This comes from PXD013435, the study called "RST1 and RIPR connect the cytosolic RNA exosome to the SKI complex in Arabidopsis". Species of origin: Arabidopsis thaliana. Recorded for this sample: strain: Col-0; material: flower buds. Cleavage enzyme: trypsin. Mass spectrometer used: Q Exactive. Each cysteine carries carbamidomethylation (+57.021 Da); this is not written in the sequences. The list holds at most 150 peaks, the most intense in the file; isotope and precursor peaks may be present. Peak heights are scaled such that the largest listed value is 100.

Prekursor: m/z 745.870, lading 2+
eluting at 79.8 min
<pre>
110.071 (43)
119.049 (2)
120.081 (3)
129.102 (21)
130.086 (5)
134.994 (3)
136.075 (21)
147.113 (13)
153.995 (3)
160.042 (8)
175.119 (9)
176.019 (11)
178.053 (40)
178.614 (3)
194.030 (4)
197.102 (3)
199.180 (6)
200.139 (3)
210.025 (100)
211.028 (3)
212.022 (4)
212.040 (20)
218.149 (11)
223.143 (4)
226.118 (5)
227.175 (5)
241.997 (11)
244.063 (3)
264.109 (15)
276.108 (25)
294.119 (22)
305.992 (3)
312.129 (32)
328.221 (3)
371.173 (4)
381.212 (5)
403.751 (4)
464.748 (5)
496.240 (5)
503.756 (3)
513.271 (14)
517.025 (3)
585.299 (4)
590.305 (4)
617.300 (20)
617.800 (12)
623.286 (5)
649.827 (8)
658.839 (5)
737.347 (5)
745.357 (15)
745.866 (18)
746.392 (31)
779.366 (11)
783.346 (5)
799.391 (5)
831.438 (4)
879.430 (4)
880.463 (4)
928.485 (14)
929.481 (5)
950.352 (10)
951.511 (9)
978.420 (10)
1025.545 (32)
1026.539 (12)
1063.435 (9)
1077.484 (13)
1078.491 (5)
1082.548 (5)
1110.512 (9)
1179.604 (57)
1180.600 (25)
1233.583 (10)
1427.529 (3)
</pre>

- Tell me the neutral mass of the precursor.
  1489.725 Da, where the mass equals 2 times (m/z − 1.00728).

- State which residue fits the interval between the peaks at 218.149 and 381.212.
  The peaks are 163.063 apart, matching tyrosine (Y) with residue mass 163.063.

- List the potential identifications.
  SSHPMAATIVDYAK
Conf.: secure

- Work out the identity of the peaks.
  * 110.071 = immonium H
* 129.102 = y1-H2O+
* 130.086 = y1-NH3+
* 136.075 = immonium Y
* 147.113 = y1+
* 200.139 = y2-H2O+
* 218.149 = y2+
* 294.119 = b3-H2O+
* 312.129 = b3+
* 371.173 = internal-PMAA
* 381.212 = y3+
* 496.240 = y4+
* 590.305 = y11++
* 649.827 = y12-H2O++
* 658.839 = y12++
* 737.347 = precursor-NH3++
* 745.866 = precursor++
* 783.346 = b8+
* 880.463 = y8+
* 951.511 = y9+
* 1082.548 = y10+
* 1110.512 = b11+
* 1179.604 = y11+
* 1180.600 = y11+ M+1

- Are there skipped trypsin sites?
  Zero.

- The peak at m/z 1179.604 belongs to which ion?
  That peak, m/z 1179.604, is y11+: the last 11 residues (PMAATIVDYAK), charge 1+.